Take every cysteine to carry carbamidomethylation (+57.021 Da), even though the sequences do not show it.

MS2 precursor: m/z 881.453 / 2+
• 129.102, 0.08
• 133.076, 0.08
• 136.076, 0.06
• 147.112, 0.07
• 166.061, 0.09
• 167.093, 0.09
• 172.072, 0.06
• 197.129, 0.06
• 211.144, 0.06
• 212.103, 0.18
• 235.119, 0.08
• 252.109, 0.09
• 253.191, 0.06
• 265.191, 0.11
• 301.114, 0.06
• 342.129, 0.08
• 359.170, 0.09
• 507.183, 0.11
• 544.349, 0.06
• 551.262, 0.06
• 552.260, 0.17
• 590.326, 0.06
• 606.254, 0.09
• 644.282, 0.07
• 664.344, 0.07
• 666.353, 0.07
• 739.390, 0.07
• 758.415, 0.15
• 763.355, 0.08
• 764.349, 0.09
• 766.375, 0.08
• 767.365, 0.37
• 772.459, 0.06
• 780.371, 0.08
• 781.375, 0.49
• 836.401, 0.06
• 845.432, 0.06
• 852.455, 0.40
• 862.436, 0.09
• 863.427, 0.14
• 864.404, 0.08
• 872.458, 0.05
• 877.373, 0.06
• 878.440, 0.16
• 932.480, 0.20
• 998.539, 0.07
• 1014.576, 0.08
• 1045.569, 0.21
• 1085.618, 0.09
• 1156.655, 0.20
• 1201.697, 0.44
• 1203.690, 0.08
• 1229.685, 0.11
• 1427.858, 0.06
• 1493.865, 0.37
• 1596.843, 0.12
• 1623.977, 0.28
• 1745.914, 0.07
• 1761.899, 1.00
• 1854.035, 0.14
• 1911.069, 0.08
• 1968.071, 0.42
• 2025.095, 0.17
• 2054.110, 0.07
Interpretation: [Formyl]-HPEDVAAEIVEVGGAIK 0.40
Neutral mass: 1760.891 Da
What each peak is: 1761.899: p | 1156.655: y12 | 1596.843: y16 | 507.183: b4 | 1085.618: y11 | 606.254: b5 | 166.061: b1 | 235.119: a2 | 129.102: y1-H2O | 1014.576: y10 | 147.112: y1 | 772.459: y8 | 544.349: y6 | 877.373: b8 | 872.458: p-H2O++

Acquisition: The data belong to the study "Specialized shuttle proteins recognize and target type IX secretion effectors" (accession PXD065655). This sample is of Flavobacterium johnsoniae origin. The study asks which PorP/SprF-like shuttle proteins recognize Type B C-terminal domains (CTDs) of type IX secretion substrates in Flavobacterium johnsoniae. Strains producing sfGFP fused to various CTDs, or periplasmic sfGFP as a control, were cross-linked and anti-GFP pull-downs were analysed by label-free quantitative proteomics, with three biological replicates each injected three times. Cells cross-linked with DSSO, lysed in DDM, anti-GFP agarose pull-down, short SDS-PAGE stacking, in-gel trypsin digest; nanoLC C18 50 cm, Q Exactive Plus, data-dependent top-10 HCD, label-free quantification. Sample details: strain: CJ1827 (streptomycin-resistant derivative of ATCC 17061); material: cell lysate; medium: Casitone Yeast Extract (CYE); extract: anti-GFP co-immunoprecipitation after DSSO cross-linking. Cleaved with trypsin. The mass spectrometer was Q Exactive Plus. Note that fragments of known charge are reported as if singly charged.